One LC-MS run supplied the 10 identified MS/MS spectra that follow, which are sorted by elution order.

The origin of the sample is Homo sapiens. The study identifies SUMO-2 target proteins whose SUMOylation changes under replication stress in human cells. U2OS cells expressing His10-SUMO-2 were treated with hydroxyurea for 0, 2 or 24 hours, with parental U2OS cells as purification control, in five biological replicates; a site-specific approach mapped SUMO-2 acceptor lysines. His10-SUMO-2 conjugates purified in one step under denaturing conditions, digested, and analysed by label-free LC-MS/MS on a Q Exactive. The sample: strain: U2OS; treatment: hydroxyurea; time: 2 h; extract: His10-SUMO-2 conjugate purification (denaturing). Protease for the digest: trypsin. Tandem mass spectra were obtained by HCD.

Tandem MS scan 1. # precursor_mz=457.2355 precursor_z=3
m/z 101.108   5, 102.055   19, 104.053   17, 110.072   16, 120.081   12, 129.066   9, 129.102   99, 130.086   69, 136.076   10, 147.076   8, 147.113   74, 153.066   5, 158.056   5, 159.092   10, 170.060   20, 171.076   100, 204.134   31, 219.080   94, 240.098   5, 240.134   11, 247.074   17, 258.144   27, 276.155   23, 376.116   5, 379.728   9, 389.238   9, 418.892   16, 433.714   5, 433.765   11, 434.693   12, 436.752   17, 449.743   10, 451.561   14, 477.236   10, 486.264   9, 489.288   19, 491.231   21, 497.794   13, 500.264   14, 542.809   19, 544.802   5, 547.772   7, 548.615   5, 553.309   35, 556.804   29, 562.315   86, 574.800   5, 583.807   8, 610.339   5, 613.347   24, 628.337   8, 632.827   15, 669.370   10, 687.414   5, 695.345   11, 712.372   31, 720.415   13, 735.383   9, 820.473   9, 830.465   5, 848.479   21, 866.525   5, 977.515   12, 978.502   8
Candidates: {"DMEQHRALIEK": 0.99}
Molecular formula: C57H96N18O19S
Explained intensity: 56%
Cleavages seen: 8 of 10
Organism: Homo sapiens
Precursor neutral mass: 1368.685 Da
Stretches of unproven order: H5-A7
Fragment matches: 101.11 -> imm K, 102.06 -> imm E, 104.05 -> imm M, 110.07 -> imm H, 129.10 -> y_1-H2O, 130.09 -> y_1-NH3, 147.11 -> y_1, 219.08 -> a_2, 247.07 -> b_2, 258.14 -> y_2-H2O, 276.16 -> y_2, 376.12 -> b_3, 389.24 -> y_3, 418.89 -> y_10+++, 433.77 -> y_7++, 434.69 -> b_7++, 451.56 -> parent-NH3+++, 489.29 -> y_8-NH3++, 491.23 -> b_8++, 497.79 -> y_8++, 547.77 -> b_9++, 553.31 -> y_9-H2O++, 562.32 -> y_9++, 866.53 -> y_7

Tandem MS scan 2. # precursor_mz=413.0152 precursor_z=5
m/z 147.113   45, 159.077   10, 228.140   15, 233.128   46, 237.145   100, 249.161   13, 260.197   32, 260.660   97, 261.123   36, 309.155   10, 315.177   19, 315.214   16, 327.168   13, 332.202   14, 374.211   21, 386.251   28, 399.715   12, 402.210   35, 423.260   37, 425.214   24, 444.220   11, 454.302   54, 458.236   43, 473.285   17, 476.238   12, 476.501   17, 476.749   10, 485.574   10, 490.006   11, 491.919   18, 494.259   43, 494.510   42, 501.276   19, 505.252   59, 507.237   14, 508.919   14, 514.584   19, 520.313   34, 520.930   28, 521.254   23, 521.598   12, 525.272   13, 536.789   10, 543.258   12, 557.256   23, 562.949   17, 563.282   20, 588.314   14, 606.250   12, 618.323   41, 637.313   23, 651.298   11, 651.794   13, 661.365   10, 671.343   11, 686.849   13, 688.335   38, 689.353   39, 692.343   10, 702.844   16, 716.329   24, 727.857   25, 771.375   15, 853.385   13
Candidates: {"SARSVSTHYQRMHPYIK": 0.99}
Molecular formula: C90H141N29O25S
Explained intensity: 47%
Cleavages seen: 14 of 16
Organism: Homo sapiens
Precursor neutral mass: 2060.040 Da
Stretches of unproven order: S1-A2, Q10-R11
Fragment matches: 147.11 -> y_1, 159.08 -> b_2, 233.13 -> int PY-CO, 260.20 -> y_2, 260.66 -> y_4++, 261.12 -> int PY, 315.18 -> b_3, 402.21 -> b_4, 423.26 -> y_3, 425.21 -> b_11+++, 458.24 -> y_10+++, 473.29 -> a_5, 491.92 -> y_11+++, 501.28 -> b_5, 514.58 -> b_13+++, 520.31 -> y_4, 520.93 -> y_12+++, 536.79 -> y_8++, 588.31 -> b_6, 618.32 -> y_9++, 661.37 -> a_7, 671.34 -> b_7-H2O, 686.85 -> y_10++, 689.35 -> b_7, 702.84 -> b_12++, 771.38 -> b_13++

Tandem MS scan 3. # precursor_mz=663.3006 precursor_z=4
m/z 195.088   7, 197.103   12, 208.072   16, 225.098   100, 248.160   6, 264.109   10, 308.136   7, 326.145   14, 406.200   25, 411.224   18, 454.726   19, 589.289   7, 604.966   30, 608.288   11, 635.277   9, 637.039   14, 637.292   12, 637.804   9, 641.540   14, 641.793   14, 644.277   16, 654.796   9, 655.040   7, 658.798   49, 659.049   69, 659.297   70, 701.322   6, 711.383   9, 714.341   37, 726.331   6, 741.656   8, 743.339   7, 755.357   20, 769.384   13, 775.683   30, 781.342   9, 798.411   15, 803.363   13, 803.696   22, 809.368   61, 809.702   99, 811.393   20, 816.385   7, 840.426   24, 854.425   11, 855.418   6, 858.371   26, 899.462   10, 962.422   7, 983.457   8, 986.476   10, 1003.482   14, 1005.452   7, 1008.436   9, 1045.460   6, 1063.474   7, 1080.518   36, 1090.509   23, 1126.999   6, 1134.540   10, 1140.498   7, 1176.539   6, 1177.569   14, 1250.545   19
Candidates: {"SHTGERPFQC[Carbamidomethyl]SLC[Carbamidomethyl]SYASRDTYK": 0.90}
Molecular formula: C111H168N34O38S2
Explained intensity: 55%
Cleavages seen: 10 of 21
Organism: Homo sapiens
Precursor neutral mass: 2649.173 Da
Stretches of unproven order: G4-S11, S17-D19, T20-K22
Fragment matches: 197.10 -> a_2, 225.10 -> b_2, 308.14 -> b_3-H2O, 326.15 -> b_3, 411.22 -> y_3, 635.28 -> b_11-H2O++, 641.54 -> y_21++++, 641.79 -> y_21++++ M+1, 644.28 -> b_11++, 658.80 -> parent-H2O++++, 659.05 -> parent-NH3++++, 659.30 -> parent-NH3++++ M+1, 769.38 -> y_6, 775.68 -> y_19+++, 809.37 -> y_20+++, 809.70 -> y_20+++ M+1, 840.43 -> y_7, 1003.48 -> y_8, 1090.51 -> y_9, 1250.55 -> y_10

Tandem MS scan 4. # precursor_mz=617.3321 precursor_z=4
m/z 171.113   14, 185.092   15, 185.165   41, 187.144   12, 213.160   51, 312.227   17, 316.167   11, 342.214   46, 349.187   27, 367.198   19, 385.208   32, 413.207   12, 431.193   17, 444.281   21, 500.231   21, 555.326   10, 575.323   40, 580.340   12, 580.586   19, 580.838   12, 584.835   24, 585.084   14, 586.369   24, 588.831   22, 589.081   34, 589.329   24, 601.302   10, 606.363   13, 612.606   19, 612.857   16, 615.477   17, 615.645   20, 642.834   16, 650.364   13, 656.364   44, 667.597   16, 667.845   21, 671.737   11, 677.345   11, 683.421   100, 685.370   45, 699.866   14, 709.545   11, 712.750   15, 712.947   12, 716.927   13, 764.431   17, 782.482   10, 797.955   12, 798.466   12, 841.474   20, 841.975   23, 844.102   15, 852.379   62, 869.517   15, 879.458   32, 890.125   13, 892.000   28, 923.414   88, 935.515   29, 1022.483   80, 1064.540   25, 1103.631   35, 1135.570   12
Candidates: {"[Gln->pyro-Glu]-QSTISPSTSYSLKPHSVPPVSRK": 0.99}
Molecular formula: C109H176N30O35
Explained intensity: 32%
Cleavages seen: 11 of 22
Organism: Homo sapiens
Precursor neutral mass: 2465.299 Da
Stretches of unproven order: Q1-I4, Y10-K13, P14-H15, P19-K23
Fragment matches: 342.21 -> y_6++, 385.21 -> a_4, 413.21 -> b_4, 500.23 -> b_5, 586.37 -> y_5, 656.36 -> y_18+++, 683.42 -> y_6, 685.37 -> y_19+++, 782.48 -> y_7, 797.96 -> y_14++, 841.47 -> y_15++, 841.98 -> y_15++ M+1, 869.52 -> y_8, 892.00 -> y_16++, 935.52 -> y_17++, 1103.63 -> y_10

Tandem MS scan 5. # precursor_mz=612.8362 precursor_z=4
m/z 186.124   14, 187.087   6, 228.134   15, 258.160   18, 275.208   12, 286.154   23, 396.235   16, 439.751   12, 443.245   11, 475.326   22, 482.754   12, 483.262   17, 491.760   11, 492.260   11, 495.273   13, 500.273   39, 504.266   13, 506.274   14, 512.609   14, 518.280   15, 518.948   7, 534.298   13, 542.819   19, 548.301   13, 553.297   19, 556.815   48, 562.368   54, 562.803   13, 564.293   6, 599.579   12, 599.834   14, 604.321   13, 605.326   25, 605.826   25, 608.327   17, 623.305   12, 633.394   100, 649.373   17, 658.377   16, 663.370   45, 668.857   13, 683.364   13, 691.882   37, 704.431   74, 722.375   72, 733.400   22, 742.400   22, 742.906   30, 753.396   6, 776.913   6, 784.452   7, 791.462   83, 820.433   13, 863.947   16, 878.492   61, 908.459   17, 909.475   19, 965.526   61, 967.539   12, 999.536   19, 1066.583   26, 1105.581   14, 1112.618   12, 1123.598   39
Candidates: {"KWRELATNLNVGTSSSAASSLKK": 0.99}
Molecular formula: C105H178N32O35
Explained intensity: 70%
Cleavages seen: 13 of 22
Precursor neutral mass: 2447.316 Da
Stretches of unproven order: K1-A6, N10-V11, A18-S19, S20-L21
Fragment matches: 228.13 -> int NL, 275.21 -> y_2, 396.24 -> y_8++, 439.75 -> y_9++, 443.25 -> b_7++, 475.33 -> y_4, 483.26 -> y_10++, 491.76 -> b_8-NH3++, 492.26 -> b_8-NH3++ M+1, 495.27 -> b_13+++, 500.27 -> b_8++, 548.30 -> b_9-NH3++, 553.30 -> b_15+++, 556.82 -> b_9++, 605.33 -> b_10-NH3++, 605.83 -> b_10-NH3++ M+1, 608.33 -> parent-H2O++++, 633.39 -> y_6, 663.37 -> b_11++, 668.86 -> y_14++, 683.36 -> b_12-NH3++, 691.88 -> b_12++, 704.43 -> y_7, 733.40 -> b_13-H2O++, 742.40 -> b_13++, 742.91 -> b_13++ M+1, 776.91 -> b_14-H2O++, 784.45 -> b_6, 791.46 -> y_8, 820.43 -> b_15-H2O++, 863.95 -> b_16-H2O++, 878.49 -> y_9, 965.53 -> y_10, 999.54 -> b_8, 1066.58 -> y_11, 1105.58 -> y_12-H2O, 1112.62 -> b_9, 1123.60 -> y_12

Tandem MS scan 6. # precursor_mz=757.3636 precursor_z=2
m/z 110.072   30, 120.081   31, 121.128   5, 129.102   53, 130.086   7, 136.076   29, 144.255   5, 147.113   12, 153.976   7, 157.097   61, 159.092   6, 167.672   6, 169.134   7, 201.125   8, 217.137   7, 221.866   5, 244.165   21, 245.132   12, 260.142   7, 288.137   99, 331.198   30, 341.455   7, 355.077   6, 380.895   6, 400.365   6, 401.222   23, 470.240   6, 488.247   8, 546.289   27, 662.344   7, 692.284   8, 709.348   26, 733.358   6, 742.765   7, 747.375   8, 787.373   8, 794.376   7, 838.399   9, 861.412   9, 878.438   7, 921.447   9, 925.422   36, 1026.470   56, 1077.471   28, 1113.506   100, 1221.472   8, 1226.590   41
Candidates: {"[Carbamyl]-LMLSTSEYSQSPK": 0.99}
Molecular formula: C64H104N16O24S
Explained intensity: 75%
Cleavages seen: 11 of 12
Organism: Homo sapiens
Precursor neutral mass: 1512.713 Da
Stretches of unproven order: S9-Q10
Fragment matches: 129.10 -> a_1, 130.09 -> y_1-NH3, 136.08 -> imm Y, 147.11 -> y_1, 157.10 -> b_1, 201.13 -> int LS, 217.14 -> int ML-CO, 244.17 -> y_2, 245.13 -> int ML, 260.14 -> a_2, 288.14 -> b_2, 331.20 -> y_3, 401.22 -> b_3, 470.24 -> b_4-H2O, 488.25 -> b_4, 546.29 -> y_5, 709.35 -> y_6, 787.37 -> b_7-H2O, 838.40 -> y_7, 925.42 -> y_8, 1026.47 -> y_9, 1113.51 -> y_10, 1226.59 -> y_11

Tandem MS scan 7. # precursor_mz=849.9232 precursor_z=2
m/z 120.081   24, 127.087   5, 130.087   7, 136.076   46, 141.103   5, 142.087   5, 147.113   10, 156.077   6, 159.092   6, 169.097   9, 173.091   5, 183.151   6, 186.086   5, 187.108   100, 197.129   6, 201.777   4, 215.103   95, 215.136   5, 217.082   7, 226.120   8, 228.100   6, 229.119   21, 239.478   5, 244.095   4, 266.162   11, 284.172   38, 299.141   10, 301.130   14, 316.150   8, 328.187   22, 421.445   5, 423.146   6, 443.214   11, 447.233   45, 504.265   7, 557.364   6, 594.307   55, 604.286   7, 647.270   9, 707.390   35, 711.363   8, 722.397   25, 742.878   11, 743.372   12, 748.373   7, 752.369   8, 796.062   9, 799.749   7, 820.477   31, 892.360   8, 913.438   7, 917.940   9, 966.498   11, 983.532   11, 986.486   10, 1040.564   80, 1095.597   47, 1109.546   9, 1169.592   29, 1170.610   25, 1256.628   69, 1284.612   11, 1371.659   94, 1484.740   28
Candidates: {"DVLDSEGYLLFYHK": 0.99}
Molecular formula: C80H115N17O24
Explained intensity: 73%
Cleavages seen: 12 of 13
Precursor neutral mass: 1697.832 Da
Stretches of unproven order: D1-V2
Fragment matches: 120.08 -> imm F, 130.09 -> y_1-NH3, 136.08 -> imm Y, 147.11 -> y_1, 187.11 -> a_2, 215.10 -> b_2, 217.08 -> int SE, 229.12 -> int LD, 266.16 -> y_2-H2O, 284.17 -> y_2, 301.13 -> int YH, 316.15 -> int LDS, 328.19 -> b_3, 443.21 -> b_4, 447.23 -> y_3, 594.31 -> y_4, 707.39 -> y_5, 742.88 -> y_12++, 820.48 -> y_6, 966.50 -> y_7-NH3, 983.53 -> y_7, 1040.56 -> y_8, 1169.59 -> y_9, 1256.63 -> y_10, 1371.66 -> y_11, 1484.74 -> y_12

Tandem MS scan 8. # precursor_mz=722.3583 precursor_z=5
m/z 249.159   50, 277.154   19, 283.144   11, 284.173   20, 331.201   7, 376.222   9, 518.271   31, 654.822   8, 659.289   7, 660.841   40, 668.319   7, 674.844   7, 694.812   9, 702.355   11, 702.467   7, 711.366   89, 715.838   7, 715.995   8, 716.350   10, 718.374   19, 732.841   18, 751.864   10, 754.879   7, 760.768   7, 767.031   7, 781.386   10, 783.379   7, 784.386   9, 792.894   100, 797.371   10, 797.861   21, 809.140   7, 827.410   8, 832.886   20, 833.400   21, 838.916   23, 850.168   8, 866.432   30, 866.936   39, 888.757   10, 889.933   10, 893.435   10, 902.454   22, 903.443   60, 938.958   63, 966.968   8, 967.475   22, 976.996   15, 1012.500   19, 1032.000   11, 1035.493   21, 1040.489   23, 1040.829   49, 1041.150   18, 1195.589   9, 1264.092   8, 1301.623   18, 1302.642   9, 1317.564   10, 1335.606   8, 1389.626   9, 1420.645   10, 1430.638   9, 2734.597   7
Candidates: {"VLYIDIDIHHGDGVEEAFYTTDRVMTVSFHK": 0.90}
Molecular formula: C163H243N41O50S
Explained intensity: 59%
Cleavages seen: 10 of 30
Precursor neutral mass: 3606.755 Da
Stretches of unproven order: V1-Y3, D5-E15, T21-V27, S28-F29, H30-K31
Fragment matches: 249.16 -> int LY-CO, 277.15 -> int LY, 284.17 -> y_2, 376.22 -> b_3, 518.27 -> y_4, 660.84 -> y_11++, 702.36 -> y_12-H2O++, 711.37 -> y_12++, 784.39 -> y_13-NH3++, 792.89 -> y_13++, 838.92 -> b_15++, 866.43 -> y_14++, 866.94 -> y_14++ M+1, 893.44 -> y_15-NH3++, 903.44 -> b_16++, 938.96 -> b_17++, 1012.50 -> b_18++, 1040.49 -> y_27+++, 1040.83 -> y_27+++ M+1, 1302.64 -> y_11-H2O

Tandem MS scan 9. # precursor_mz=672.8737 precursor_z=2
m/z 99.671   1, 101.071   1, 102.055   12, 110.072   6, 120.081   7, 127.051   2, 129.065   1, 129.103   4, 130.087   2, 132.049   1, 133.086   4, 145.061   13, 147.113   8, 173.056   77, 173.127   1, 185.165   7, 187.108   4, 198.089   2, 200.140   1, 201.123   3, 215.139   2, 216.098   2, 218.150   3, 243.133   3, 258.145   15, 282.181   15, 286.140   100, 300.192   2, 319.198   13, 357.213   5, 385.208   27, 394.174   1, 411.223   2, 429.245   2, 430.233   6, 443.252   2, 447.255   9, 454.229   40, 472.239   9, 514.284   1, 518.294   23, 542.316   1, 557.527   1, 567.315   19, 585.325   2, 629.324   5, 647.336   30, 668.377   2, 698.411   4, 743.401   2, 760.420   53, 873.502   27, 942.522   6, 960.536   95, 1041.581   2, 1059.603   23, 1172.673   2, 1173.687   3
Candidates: {"[Carbamyl]-EIVSLIEAQTAK": 0.99}
Molecular formula: C58H101N15O21
Explained intensity: 93%
Cleavages seen: 11 of 11
Organism: Homo sapiens
Precursor neutral mass: 1343.733 Da
Stretches of unproven order: none
Fragment matches: 101.07 -> imm Q, 102.06 -> imm E, 129.10 -> y_1-H2O, 130.09 -> y_1-NH3, 145.06 -> a_1, 147.11 -> y_1, 173.06 -> b_1, 187.11 -> int VS, 200.14 -> y_2-H2O, 201.12 -> y_2-NH3, 215.14 -> int IE-CO, 218.15 -> y_2, 243.13 -> int IE, 258.15 -> a_2, 282.18 -> int IVS-H2O, 286.14 -> b_2, 300.19 -> int IVS, 319.20 -> y_3, 357.21 -> a_3, 385.21 -> b_3, 429.25 -> y_4-H2O, 430.23 -> y_4-NH3, 443.25 -> int SLIE, 447.26 -> y_4, 454.23 -> b_4-H2O, 472.24 -> b_4, 518.29 -> y_5, 567.32 -> b_5-H2O, 585.33 -> b_5, 629.32 -> y_6-H2O, 647.34 -> y_6, 698.41 -> b_6, 760.42 -> y_7, 873.50 -> y_8, 942.52 -> y_9-H2O, 960.54 -> y_9, 1059.60 -> y_10

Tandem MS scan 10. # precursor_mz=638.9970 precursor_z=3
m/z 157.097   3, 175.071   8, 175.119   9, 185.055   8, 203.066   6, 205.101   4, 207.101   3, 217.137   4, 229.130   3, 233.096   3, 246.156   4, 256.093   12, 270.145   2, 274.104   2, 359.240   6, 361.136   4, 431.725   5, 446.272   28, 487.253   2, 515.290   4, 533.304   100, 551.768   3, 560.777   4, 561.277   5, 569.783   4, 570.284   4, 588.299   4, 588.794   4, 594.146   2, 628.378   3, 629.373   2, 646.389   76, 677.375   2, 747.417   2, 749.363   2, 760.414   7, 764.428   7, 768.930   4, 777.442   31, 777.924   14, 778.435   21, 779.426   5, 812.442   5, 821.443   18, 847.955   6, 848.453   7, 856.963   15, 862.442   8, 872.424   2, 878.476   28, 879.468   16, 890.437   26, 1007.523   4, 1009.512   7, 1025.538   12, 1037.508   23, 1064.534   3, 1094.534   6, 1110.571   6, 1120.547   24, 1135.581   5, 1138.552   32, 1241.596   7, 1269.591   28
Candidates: {"DSASPRYIFTMLSSLAR": 0.99}
Molecular formula: C84H135N23O26S
Explained intensity: 78%
Cleavages seen: 12 of 16
Organism: Homo sapiens
Precursor neutral mass: 1913.969 Da
Stretches of unproven order: D1-S2, P5-I8
Fragment matches: 175.07 -> a_2, 175.12 -> y_1, 185.06 -> b_2-H2O, 203.07 -> b_2, 205.10 -> int TM-CO, 229.13 -> y_2-NH3, 233.10 -> int TM, 246.16 -> y_2, 256.09 -> b_3-H2O, 274.10 -> b_3, 359.24 -> y_3, 361.14 -> b_4, 446.27 -> y_4, 515.29 -> y_5-H2O, 533.30 -> y_5, 560.78 -> b_10-H2O++, 561.28 -> b_10-H2O++ M+1, 569.78 -> b_10++, 570.28 -> b_10++ M+1, 628.38 -> y_6-H2O, 646.39 -> y_6, 677.38 -> int PRYIF, 777.92 -> y_13++, 812.44 -> y_14-H2O++, 821.44 -> y_14++, 847.96 -> y_15-H2O++, 848.45 -> y_15-NH3++, 856.96 -> y_15++, 862.44 -> a_8, 872.42 -> b_8-H2O, 878.48 -> y_8, 890.44 -> b_8, 1009.51 -> a_9, 1025.54 -> y_9, 1037.51 -> b_9, 1120.55 -> b_10-H2O, 1138.55 -> b_10, 1241.60 -> a_11, 1269.59 -> b_11